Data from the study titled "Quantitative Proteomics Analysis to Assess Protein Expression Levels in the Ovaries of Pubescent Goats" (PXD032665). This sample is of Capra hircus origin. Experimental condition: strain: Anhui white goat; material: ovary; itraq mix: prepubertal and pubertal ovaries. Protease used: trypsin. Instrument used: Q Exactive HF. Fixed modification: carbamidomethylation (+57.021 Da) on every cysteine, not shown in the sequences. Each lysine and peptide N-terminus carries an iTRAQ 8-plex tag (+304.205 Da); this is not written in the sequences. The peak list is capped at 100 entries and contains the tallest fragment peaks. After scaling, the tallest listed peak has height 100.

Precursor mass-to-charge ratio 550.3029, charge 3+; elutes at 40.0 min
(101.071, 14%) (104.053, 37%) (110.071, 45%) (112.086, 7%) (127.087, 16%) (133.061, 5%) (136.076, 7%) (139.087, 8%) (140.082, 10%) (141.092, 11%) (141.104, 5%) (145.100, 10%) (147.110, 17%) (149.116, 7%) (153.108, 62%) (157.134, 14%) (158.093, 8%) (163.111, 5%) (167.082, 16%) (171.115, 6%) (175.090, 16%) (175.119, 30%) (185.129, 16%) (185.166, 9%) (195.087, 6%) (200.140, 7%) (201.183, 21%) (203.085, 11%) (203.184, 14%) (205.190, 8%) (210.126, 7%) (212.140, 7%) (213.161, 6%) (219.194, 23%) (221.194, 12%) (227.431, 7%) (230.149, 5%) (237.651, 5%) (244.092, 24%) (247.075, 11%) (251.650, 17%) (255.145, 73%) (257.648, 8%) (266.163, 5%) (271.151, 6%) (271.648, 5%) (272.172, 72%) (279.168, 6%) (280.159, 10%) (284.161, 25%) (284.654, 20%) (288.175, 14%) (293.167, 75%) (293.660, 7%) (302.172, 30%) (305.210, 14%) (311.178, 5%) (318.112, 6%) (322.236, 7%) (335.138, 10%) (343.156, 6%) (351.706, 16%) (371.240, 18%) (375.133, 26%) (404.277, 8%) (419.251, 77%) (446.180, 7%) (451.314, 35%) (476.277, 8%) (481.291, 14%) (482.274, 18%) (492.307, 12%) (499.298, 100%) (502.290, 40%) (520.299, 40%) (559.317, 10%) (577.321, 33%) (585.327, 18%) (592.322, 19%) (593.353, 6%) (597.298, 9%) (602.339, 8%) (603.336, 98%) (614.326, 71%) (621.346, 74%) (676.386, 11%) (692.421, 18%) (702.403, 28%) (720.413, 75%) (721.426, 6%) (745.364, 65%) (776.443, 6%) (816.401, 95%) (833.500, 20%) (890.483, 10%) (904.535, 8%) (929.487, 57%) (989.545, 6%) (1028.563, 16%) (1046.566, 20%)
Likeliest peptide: NTTVLAMDQVPR
Assignment confidence: almost certain, 99%
Mods: only the fixed ones; Calculated mass: 1647.8921 Da; Precursor error: -3.2 ppm; Bonds covered: 11 of 11; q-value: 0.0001; Order not fixed by the main ion series: none
Peak annotations: {"imm. Q": 101.071, "imm. M": 104.053, "imm. R-17": 112.086, "LA-28 internal": 157.134, "y(1)-17": 158.093, "AM-28 internal": 175.090, "y(1)": 175.119, "LA internal": 185.129, "VL-28 internal": 185.166, "AM internal": 203.085, "VL internal": 213.161, "DQ internal": 244.092, "MD internal": 247.075, "y(2)-17": 255.145, "y(2)": 272.172, "TTV-18 internal": 284.161, "TTV internal": 302.172, "whole tag": 305.210, "AMD internal": 318.112, "y(3)": 371.240, "MDQ internal": 375.133, "b(1)": 419.251, "y(4)-17": 482.274, "a(2)": 492.307, "y(4)": 499.298, "b(2)-18": 502.290, "b(2)": 520.299, "a(3)": 593.353, "y(5)-17": 597.298, "b(3)-18": 603.336, "y(5)": 614.326, "b(3)": 621.346, "a(4)": 692.421, "b(4)-18": 702.403, "b(4)": 720.413, "y(6)": 745.364, "y(7)": 816.401, "b(5)": 833.500, "b(6)": 904.535, "y(8)": 929.487, "y(9)": 1028.563}